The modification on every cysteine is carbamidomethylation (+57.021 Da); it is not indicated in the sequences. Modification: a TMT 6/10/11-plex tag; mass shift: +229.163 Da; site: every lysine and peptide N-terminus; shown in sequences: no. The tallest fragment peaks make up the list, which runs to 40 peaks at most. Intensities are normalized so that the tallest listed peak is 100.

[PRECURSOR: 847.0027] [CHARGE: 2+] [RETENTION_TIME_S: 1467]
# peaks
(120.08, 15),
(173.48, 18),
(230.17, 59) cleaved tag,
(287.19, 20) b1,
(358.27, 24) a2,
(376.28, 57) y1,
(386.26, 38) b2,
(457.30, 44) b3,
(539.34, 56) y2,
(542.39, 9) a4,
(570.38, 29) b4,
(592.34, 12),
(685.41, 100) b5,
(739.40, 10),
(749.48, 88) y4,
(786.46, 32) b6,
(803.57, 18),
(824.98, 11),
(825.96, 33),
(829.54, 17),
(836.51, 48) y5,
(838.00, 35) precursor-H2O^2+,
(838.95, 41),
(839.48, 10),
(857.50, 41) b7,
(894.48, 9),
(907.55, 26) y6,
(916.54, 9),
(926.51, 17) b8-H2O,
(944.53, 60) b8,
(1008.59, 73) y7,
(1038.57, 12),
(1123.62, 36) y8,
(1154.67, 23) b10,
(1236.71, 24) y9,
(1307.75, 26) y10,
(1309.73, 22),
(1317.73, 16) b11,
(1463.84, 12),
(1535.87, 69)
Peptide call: GVALN(+0.98)TASPIYK [99%]
Mass error: +2.6 ppm; Neutral mass: 1691.991 Da

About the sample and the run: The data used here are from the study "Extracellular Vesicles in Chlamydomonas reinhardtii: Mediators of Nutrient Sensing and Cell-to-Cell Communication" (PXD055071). Taxon: Chlamydomonas reinhardtii. Conditions of this sample: material: extracellular vesicles from culture medium. Protein digestion was performed with trypsin. Fragmentation by HCD; spectra measured on Orbitrap Fusion.